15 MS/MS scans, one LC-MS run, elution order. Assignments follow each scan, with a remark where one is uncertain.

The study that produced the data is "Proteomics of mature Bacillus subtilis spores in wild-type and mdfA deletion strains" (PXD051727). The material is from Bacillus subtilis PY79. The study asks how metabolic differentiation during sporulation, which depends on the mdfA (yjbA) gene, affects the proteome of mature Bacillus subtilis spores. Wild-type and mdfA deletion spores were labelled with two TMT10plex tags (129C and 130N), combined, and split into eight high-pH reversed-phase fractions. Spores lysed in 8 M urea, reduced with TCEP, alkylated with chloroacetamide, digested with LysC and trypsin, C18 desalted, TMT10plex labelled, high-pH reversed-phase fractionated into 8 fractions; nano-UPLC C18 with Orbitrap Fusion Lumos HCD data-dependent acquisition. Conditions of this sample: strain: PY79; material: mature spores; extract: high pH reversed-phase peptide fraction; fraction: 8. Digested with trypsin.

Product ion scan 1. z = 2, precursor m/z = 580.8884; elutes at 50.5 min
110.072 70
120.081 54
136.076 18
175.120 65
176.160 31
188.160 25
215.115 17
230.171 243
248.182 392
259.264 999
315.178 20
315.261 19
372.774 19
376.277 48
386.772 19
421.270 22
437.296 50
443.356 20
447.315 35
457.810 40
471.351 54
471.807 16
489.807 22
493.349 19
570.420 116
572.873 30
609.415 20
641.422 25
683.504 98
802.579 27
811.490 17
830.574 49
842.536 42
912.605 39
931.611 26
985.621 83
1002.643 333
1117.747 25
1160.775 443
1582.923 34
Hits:
1. K[+229.1629]IVLFVGR (possible, 60%)
2. [+229.1629]-KIVLFVGR (unlikely, 20%)
The fragments leave the site open.
Peak assignments (first sequence): imm. F (120.08), y1 (175.12), y2-NH3 (215.12), tag ion (230.17), a2 (443.36), b2 (471.35), b3 (570.42), b4 (683.50), a5 (802.58), b5 (830.57), precursor (1160.78)

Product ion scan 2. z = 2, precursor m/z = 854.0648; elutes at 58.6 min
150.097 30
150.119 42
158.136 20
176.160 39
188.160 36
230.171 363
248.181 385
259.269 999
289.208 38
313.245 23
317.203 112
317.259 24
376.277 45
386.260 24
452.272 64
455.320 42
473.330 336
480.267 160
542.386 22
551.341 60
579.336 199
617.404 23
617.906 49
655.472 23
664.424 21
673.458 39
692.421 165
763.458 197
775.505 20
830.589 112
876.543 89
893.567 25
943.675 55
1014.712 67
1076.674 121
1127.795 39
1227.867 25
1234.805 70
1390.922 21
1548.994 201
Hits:
1. [+229.1629]-SYVLAIK[+229.1629]PK[+229.1629] isolated at M+1 (confident, 99%)
Peak assignments: tag ion (230.17), a1 (289.21), b1 (317.20), y1 (376.28), a2 (452.27), y2-H2O (455.32), y2 (473.33), b2 (480.27), AIK[+229.1629] internal (542.39), a3 (551.34), b3 (579.34), b7 2+ (617.40), b7 2+ 13C (617.91), LAIK[+229.1629] internal (655.47), a4 (664.42), b4 (692.42), b5 (763.46), y3 (830.59), b6 (876.54), y4 (943.68), y5 (1014.71), y6 (1127.80)

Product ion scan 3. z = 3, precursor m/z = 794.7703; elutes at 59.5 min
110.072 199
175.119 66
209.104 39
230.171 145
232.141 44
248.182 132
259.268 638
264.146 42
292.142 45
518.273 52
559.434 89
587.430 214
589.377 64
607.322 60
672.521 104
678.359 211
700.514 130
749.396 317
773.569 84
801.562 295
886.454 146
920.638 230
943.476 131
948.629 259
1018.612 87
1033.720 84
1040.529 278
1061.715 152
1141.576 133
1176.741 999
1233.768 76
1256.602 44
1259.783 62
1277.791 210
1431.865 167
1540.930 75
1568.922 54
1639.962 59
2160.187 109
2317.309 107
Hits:
1. [+229.1629]-K[+229.1629]ITFLDTPGHAAFTTM[+15.9949]R isolated at M+1 (confident, 98%)
Peak assignments: imm. H (110.07), y1 (175.12), HA internal (209.10), tag ion (230.17), PGH internal (292.14), a1 (559.43), b1 (587.43), y5-CH4SO (607.32), a2 (672.52), y6-CH4SO (678.36), b2 (700.51), y7-CH4SO (749.40), a3 (773.57), b3 (801.56), y8-CH4SO (886.45), a4 (920.64), y9-CH4SO (943.48), b4 (948.63), a5 (1033.72), y10-CH4SO (1040.53), b5 (1061.72), y11-CH4SO (1141.58), b6 (1176.74), y12-CH4SO (1256.60), b7-H2O (1259.78), b7 (1277.79), b9 (1431.87), a10 (1540.93), b10 (1568.92), b11 (1639.96)

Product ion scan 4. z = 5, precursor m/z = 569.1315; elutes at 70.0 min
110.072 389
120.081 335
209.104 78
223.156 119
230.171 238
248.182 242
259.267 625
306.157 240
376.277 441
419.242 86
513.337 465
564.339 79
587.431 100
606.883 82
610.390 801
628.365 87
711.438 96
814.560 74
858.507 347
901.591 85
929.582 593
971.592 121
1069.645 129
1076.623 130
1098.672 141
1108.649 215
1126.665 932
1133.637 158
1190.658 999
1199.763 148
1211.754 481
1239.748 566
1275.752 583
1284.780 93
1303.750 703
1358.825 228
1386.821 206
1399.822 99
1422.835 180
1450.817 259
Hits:
1. [+229.1629]-K[+229.1629]VQDM[+15.9949]GGLFIPAHIFTPHK[+229.1629] isolated at M+2 (confident, 99%)
Peak assignments: imm. H (110.07), imm. F (120.08), AH internal (209.10), tag ion (230.17), PAH internal (306.16), y1 (376.28), IPAH internal (419.24), y2 (513.34), b1 (587.43), y3 (610.39), y4 (711.44), b3 (814.56), y5 (858.51), a4 (901.59), b4 (929.58), y6 (971.59), b6-CH4SO (1069.65), b5 (1076.62), y7 (1108.65), b7-CH4SO (1126.67), b6 (1133.64), b7 (1190.66), b8-CH4SO (1239.75), a8 (1275.75), b8 (1303.75), b9-CH4SO (1386.82), b9 (1450.82)

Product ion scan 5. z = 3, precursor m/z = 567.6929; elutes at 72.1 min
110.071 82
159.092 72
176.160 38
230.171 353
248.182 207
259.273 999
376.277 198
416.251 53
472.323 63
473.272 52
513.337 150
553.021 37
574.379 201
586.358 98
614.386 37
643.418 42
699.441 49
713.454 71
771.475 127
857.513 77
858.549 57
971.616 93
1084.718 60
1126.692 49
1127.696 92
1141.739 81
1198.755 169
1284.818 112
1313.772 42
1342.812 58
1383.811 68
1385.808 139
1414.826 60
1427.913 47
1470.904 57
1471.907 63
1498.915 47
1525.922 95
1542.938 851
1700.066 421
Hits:
1. [+229.1629]-WGILTGIRPTK[+229.1629] isolated at M+1 (confident, 99%)
Peak assignments: imm. W (159.09), tag ion (230.17), y1 (376.28), b1 (416.25), b2 (473.27), y3 (574.38), b3 (586.36), b4 (699.44), y4-NH3 (713.45), b6 (857.51), b8 (1126.69), b8 13C (1127.70), y10 (1284.82), precursor (1700.07)

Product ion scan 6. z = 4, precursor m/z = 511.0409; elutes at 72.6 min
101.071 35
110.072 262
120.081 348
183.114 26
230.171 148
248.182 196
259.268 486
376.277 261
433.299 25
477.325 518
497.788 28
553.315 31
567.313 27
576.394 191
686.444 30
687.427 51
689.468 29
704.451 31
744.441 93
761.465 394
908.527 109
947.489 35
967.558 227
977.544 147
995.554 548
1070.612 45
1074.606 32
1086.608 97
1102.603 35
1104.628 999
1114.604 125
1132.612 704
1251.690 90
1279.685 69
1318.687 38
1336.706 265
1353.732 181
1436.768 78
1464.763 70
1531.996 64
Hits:
1. [+229.1629]-LRFDFSHFGQVTK[+229.1629] isolated at M+1 (confident, 98%)
Peak assignments: imm. Q (101.07), imm. H (110.07), imm. F (120.08), tag ion (230.17), y1 (376.28), y2 (477.33), y3 (576.39), y4-H2O (686.44), y4-NH3 (687.43), y4 (704.45), y5-NH3 (744.44), b5 (908.53), a6 (967.56), b6-H2O (977.54), b6 (995.55), a7 (1104.63), b7-H2O (1114.60), b7 (1132.61), a8 (1251.69), b8 (1279.69), b9-H2O (1318.69), b9 (1336.71), a10 (1436.77), b10 (1464.76)

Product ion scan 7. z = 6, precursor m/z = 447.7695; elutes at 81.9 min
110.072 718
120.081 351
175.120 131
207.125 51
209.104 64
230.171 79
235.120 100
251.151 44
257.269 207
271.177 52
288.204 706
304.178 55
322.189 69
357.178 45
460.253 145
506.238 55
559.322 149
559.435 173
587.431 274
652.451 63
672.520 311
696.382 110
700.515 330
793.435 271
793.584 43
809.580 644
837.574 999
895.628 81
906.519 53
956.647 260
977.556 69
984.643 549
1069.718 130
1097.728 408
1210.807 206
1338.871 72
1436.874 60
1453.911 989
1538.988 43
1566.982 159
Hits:
1. [+229.1629]-K[+229.1629]LHFLLQDLHALPHVGDIR isolated at M+1 (confident, 99%)
Peak assignments: imm. H (110.07), imm. F (120.08), y1 (175.12), PH-CO internal (207.13), HA internal (209.10), tag ion (230.17), PH internal (235.12), LH internal (251.15), y2-NH3 (271.18), y2 (288.20), LHA internal (322.19), LQD internal (357.18), y4 (460.25), PHVGD internal (506.24), y5 (559.32), a1 (559.44), b1 (587.43), a2 (672.52), y6 (696.38), b2 (700.52), y7 (793.44), a3 (809.58), b3 (837.57), y8 (906.52), a4 (956.65), y9 (977.56), b4 (984.64), b5 (1097.73), b6 (1210.81), b7 (1338.87), b8-NH3 (1436.87), b8 (1453.91), a9 (1538.99), b9 (1566.98)

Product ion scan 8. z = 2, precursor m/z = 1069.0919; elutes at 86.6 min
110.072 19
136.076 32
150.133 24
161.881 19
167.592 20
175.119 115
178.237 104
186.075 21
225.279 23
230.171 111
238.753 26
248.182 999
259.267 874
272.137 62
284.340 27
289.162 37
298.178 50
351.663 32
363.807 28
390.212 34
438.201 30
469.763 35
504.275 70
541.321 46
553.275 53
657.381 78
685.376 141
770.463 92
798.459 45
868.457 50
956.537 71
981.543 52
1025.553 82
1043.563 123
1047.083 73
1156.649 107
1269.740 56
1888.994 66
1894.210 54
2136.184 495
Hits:
1. [+229.1629]-Q[-17.0265]ISGSIGTSLITTIYTNR (likely, 70%)
Peak assignments: imm. Y (136.08), y1 (175.12), tag ion (230.17), y2-NH3 (272.14), y2 (289.16), y3 (390.21), b3 (541.32), y4 (553.28), a5 (657.38), b5 (685.38), a6 (770.46), b6 (798.46), y7 (868.46), b8 (956.54), y8 (981.54), b9-H2O (1025.55), b9 (1043.56), b10 (1156.65), b11 (1269.74)

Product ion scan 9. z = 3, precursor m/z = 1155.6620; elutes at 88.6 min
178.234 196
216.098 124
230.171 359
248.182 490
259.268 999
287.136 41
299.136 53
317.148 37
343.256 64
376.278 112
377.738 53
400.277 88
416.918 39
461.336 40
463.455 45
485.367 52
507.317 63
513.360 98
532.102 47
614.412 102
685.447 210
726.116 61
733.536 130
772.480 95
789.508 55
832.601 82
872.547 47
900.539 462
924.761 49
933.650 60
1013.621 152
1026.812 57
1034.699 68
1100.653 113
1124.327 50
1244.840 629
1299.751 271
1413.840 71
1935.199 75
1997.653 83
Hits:
1. [+229.1629]-LGLTASQISQALM[+15.9949]SQTSQEPLTTVK[+229.1629]K[+229.1629] isolated at M+1 (confident, 98%)
Peak assignments: SQ internal (216.10), tag ion (230.17), ASQ internal (287.14), SQT-H2O internal (299.14), SQT internal (317.15), b1 (343.26), y1 (376.28), b2 (400.28), a3 (485.37), b3 (513.36), b4 (614.41), b5 (685.45), y2 (733.54), b6 (772.48), y3 (832.60), a7 (872.55), b7 (900.54), y4 (933.65), b8 (1013.62), y5 (1034.70), b9 (1100.65), y7 (1244.84), b11 (1299.75)

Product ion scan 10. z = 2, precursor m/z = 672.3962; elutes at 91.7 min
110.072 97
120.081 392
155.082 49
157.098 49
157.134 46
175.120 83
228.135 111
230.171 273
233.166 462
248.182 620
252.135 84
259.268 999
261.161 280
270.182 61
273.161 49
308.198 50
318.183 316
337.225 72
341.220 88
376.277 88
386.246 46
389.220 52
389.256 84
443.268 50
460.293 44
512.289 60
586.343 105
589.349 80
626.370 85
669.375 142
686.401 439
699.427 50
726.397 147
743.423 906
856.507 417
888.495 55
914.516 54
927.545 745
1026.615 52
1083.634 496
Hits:
1. FLGVAIGPPIFGR (confident, 99%)
Peak assignments: imm. F (120.08), GP internal (155.08), GV internal (157.10), y1 (175.12), GVA internal (228.14), a2 (233.17), GPP internal (252.14), b2 (261.16), LGV internal (270.18), PPI internal (308.20), b3 (318.18), LGVA internal (341.22), PPIFG internal (512.29), y5 (589.35), y6-NH3 (669.38), y6 (686.40), y7-NH3 (726.40), y7 (743.42), y8 (856.51), y9 (927.55), y10 (1026.62), y11 (1083.63)

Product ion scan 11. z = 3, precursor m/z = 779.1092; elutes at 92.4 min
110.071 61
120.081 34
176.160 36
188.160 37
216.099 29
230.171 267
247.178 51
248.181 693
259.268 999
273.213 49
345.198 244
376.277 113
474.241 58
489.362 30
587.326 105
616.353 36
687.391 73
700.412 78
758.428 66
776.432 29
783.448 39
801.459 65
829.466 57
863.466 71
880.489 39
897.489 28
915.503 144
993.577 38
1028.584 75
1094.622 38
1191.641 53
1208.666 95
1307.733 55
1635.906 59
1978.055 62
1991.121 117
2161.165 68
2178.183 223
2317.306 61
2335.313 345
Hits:
1. [+229.1629]-N[+0.9840]ELITNLVNTLSTC[+57.0215]RK[+229.1629] (confident, 99%)
Peak assignments: tag ion (230.17), b1 (345.20), y1 (376.28), b2 (474.24), b3 (587.33), b4 (700.41), y4-NH3 (776.43), b5-H2O (783.45), b5 (801.46), y5-NH3 (863.47), y5 (880.49), b6-H2O (897.49), b6 (915.50), y6 (993.58), b7 (1028.58), y7 (1094.62), y8-NH3 (1191.64), y8 (1208.67), y9 (1307.73), y12 (1635.91), y15 (1991.12), precursor (2335.31)

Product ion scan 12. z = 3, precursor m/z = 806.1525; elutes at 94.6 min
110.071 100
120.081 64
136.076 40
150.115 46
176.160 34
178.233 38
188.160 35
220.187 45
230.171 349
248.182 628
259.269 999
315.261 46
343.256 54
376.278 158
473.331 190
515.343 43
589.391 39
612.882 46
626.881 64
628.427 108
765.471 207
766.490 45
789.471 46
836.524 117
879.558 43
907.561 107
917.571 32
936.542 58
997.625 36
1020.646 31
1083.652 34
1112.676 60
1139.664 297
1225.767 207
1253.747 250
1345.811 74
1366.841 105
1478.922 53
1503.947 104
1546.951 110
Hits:
1. [+229.1629]-K[+229.1629]YQFGGIILFAENVK[+229.1629] isolated at M+2 (probable, 90%)
Peak assignments: imm. F (120.08), imm. Y (136.08), tag ion (230.17), y1 (376.28), y3 (589.39), b7 2+ (626.88), y5 (789.47), y6 (936.54), b6 (1139.66), b9 (1478.92)

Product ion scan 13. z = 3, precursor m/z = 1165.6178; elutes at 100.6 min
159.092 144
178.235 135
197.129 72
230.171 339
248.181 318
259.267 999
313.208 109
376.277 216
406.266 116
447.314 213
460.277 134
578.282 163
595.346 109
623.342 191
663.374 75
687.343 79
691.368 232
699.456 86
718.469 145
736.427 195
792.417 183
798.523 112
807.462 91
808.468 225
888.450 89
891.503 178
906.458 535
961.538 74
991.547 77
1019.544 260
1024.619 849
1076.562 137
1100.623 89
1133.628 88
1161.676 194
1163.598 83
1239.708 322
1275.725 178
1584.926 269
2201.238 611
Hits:
1. [+229.1629]-SC[+57.0215]TITNIGSAGGQWFTPVINHPEVAILGIGR (probable, 90%)
Peak assignments: imm. W (159.09), PV internal (197.13), tag ion (230.17), b3 (578.28), a4 (663.37), b4 (691.37), y7 (699.46), b5 (792.42), y8 (798.52), b6-H2O (888.45), b6 (906.46), a7 (991.55), b7 (1019.54), y10 (1024.62), b8 (1076.56), y11 (1161.68), b9 (1163.60), y12 (1275.73), y15 (1584.93)

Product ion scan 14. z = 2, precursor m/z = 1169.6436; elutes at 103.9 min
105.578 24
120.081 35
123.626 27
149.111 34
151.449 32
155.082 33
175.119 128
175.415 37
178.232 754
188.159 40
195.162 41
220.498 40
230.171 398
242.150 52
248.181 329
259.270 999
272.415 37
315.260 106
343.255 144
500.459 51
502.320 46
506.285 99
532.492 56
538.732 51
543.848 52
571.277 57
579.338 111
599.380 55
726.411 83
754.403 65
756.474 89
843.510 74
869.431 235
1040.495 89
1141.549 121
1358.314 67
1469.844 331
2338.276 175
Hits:
1. [+229.1629]-IM[+31.9898]TFDGGGTLGALSLQLLNR (possible, 40%)
Peak assignments: imm. F (120.08), y1 (175.12), tag ion (230.17), LGA internal (242.15), a1 (315.26), b1 (343.26), b2 (506.29), a3 (579.34), a4 (726.41), b4 (754.40), y6 (756.47), y7 (843.51), b5 (869.43), b8 (1040.50), b9 (1141.55), y15 (1469.84), precursor (2338.28)

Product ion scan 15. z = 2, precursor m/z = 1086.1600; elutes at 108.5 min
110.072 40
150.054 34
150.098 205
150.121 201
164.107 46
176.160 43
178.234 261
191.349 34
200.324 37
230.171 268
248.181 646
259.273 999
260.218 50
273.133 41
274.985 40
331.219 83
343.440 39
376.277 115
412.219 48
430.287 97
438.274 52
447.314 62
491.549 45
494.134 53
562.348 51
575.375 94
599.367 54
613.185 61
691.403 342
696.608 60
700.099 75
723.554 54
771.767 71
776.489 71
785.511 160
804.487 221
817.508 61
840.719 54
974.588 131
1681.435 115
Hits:
1. [+229.1629]-TVFNLLGPLSNPLQAK[+229.1629] isolated at M+1 (confident, 98%)
Peak assignments: tag ion (230.17), b1 (331.22), y1 (376.28), PLSN internal (412.22), b2 (430.29), y2 (447.31), y3 (575.38), b4 (691.40), a5 (776.49), y5 (785.51), b5 (804.49), b7 (974.59)